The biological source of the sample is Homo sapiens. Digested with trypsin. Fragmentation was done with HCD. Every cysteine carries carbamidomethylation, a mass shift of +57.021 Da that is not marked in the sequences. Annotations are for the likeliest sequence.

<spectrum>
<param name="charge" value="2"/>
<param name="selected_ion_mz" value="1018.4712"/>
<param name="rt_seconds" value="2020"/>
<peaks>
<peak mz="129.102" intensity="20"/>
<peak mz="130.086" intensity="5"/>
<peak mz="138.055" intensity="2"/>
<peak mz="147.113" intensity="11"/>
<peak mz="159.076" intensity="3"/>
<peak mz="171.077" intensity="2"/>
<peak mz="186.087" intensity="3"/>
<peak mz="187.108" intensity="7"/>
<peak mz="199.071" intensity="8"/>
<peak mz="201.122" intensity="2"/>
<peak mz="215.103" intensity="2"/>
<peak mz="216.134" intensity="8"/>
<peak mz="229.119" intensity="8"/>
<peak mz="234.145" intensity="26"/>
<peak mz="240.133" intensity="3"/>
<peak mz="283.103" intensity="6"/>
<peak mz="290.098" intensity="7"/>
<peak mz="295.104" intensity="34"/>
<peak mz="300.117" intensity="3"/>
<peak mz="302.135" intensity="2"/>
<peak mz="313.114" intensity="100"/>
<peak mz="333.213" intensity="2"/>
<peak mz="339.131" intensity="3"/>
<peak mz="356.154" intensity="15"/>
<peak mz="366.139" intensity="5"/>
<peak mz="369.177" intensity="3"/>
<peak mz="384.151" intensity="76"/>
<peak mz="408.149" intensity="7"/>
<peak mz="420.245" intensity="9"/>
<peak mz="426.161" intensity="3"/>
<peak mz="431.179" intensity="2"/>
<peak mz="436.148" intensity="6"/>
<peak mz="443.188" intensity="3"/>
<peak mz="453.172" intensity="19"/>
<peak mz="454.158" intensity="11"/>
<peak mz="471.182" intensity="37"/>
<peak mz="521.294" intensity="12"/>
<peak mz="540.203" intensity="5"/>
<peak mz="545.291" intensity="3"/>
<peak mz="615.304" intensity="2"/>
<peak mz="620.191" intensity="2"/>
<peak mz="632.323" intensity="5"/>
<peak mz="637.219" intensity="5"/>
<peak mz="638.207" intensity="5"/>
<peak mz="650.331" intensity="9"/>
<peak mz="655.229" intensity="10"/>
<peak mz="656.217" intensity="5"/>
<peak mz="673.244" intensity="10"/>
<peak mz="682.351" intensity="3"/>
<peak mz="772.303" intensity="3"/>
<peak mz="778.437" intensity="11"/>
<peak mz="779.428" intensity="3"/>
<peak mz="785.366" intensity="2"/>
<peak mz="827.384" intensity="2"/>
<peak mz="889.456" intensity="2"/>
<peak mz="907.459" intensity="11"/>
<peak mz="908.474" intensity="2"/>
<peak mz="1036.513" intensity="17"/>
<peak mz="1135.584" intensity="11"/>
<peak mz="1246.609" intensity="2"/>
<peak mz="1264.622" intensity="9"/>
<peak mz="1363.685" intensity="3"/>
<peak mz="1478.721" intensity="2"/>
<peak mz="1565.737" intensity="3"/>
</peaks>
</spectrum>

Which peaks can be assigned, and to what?
| m/z | ion |
|---|---|
| 129.102 | y1-H2O |
| 130.086 | y1-NH3 |
| 147.113 | y1 |
| 159.076 | internal-AS |
| 171.077 | a2 |
| 186.087 | internal-NA |
| 187.108 | internal-SV |
| 199.071 | b2 |
| 201.122 | internal-VE-CO |
| 215.103 | internal-DV |
| 216.134 | y2-H2O |
| 229.119 | internal-VE |
| 234.145 | y2 |
| 290.098 | internal-SSD |
| 295.104 | b3-H2O |
| 302.135 | internal-SDV |
| 313.114 | b3 |
| 333.213 | y3 |
| 356.154 | a4 |
| 366.139 | b4-H2O |
| 384.151 | b4 |
| 420.245 | y4 |
| 431.179 | internal-SDVE |
| 443.188 | a5 |
| 453.172 | b5-H2O |
| 454.158 | b5-NH3 |
| 471.182 | b5 |
| 521.294 | y5 |
| 540.203 | b6-H2O |
| 632.323 | y6-H2O |
| 650.331 | y6 |
| 655.229 | b7-H2O |
| 656.217 | b7-NH3 |
| 673.244 | b7 |
| 682.351 | y12(2+) |
| 772.303 | b8 |
| 778.437 | y7 |
| 889.456 | y8-H2O |
| 1036.513 | y9 |
| 1135.584 | y10 |
| 1246.609 | y11-H2O |
| 1264.622 | y11 |
| 1363.685 | y12 |
| 1478.721 | y13 |

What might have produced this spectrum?
[Gln->pyro-Glu]-QSNASSDVEVEEKETSVSK (0.99)

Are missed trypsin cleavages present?
The sequence shows 1: after K13.

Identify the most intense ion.
The ion b3 accounts for m/z 313.114: the first 3 residues (QSN), charge 1+.

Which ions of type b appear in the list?
b2, b3, b4, b5, b7 and b8.

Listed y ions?
y1, y2, y3, y4, y5, y6, y7, y9, y10, y11, y12 and y13.